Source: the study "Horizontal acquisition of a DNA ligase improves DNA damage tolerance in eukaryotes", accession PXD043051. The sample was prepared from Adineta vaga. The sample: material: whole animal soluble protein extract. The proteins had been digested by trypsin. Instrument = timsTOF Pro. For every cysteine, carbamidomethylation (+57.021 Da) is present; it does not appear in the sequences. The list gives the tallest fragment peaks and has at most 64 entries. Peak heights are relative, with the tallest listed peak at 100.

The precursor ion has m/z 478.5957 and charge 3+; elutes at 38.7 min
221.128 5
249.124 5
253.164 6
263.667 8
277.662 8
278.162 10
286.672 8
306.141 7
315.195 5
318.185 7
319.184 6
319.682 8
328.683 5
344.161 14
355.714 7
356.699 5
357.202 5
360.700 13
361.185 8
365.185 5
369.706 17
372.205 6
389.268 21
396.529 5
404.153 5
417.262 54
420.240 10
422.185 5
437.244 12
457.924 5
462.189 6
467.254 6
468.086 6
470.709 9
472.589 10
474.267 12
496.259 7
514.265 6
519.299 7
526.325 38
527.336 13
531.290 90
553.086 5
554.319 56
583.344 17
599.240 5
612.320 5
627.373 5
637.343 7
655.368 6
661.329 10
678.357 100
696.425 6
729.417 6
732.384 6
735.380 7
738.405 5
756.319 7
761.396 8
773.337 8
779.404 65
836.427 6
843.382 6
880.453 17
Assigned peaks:
  678.357 y6
  531.290 y5
  779.404 y7
  554.319 b4
  417.262 b3
  526.325 a4
  389.268 a3
  369.706 b6-H2O++
  880.453 y8
  344.161 y3-NH3
  474.267 y4
  661.329 y6-NH3
  472.589 prec-H2O+++
  277.662 b4++
  761.396 y7-H2O
  361.185 y3
  319.184 b5-H2O++
  253.164 b2-NH3
  655.368 b5
  514.265 y5-NH3
  738.405 b6-H2O
  627.373 a5
  221.128 internal-TF-CO
  249.124 internal-TF
Proposed peptide: RIFHTTFGLADR (65%) or RLFHTTFGLADR (30%)